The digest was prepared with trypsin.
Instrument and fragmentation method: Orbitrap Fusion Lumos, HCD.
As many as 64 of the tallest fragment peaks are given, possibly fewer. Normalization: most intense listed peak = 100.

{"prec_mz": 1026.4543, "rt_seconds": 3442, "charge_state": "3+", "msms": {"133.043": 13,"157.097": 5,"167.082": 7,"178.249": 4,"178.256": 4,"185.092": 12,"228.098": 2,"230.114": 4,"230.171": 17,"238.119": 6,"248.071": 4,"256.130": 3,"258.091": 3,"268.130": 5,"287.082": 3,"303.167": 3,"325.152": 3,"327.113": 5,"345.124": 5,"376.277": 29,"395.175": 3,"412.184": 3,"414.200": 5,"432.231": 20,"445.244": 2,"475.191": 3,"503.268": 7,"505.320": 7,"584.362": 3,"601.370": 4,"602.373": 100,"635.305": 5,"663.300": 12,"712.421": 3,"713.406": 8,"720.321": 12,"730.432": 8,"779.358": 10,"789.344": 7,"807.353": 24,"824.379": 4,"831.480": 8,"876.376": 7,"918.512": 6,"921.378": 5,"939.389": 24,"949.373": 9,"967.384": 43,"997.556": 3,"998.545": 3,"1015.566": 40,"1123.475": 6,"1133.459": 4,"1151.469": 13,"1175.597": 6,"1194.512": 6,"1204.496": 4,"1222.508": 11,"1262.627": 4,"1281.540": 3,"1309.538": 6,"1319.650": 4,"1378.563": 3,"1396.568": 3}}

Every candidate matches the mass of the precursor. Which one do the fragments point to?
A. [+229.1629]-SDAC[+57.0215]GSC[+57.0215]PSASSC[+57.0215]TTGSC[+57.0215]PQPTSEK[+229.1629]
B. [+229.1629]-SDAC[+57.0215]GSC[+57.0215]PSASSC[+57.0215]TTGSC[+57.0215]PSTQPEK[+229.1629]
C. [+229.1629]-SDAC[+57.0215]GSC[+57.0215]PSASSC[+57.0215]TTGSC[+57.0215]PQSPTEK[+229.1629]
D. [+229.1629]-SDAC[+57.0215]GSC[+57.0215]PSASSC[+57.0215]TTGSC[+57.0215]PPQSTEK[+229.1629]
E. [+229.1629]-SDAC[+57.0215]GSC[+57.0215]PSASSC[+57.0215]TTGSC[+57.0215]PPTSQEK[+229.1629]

B, which is [+229.1629]-SDAC[+57.0215]GSC[+57.0215]PSASSC[+57.0215]TTGSC[+57.0215]PSTQPEK[+229.1629]. In terms of matched b and y ions, the counts are 17 for A, 20 for B, 17 for C, 17 for D and 17 for E.

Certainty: 0.99
Annotation: 133.043 [C(cam) immonium], 157.097 [int. PS-CO], 167.082 [int. PS-H2O], 185.092 [int. PS], 230.114 [int. TQ], 230.171 [whole tag], 238.119 [int. PSA-H2O], 248.071 [int. SC[+57.0215]], 256.130 [int. PSA], 258.091 [int. C[+57.0215]P], 327.113 [int. SC[+57.0215]P-H2O], 345.124 [int. SC[+57.0215]P], 376.277 [y1], 414.200 [int. PSTQ], 432.231 [b2], 503.268 [b3], 505.320 [y2], 584.362 [y3-H2O], 602.373 [y3], 635.305 [a4], 663.300 [b4], 712.421 [y4-H2O], 713.406 [y4-NH3], 720.321 [b5], 730.432 [y4], 779.358 [a6], 789.344 [b6-H2O], 807.353 [b6], 831.480 [y5], 918.512 [y6], 939.389 [a7], 949.373 [b7-H2O], 967.384 [b7], 997.556 [y7-H2O], 998.545 [y7-NH3], 1015.566 [y7], 1123.475 [a9], 1133.459 [b9-H2O], 1151.469 [b9], 1175.597 [y8], 1194.512 [a10], 1204.496 [b10-H2O], 1222.508 [b10], 1262.627 [y9], 1281.540 [a11], 1309.538 [b11], 1319.650 [y10], 1378.563 [b12-H2O], 1396.568 [b12]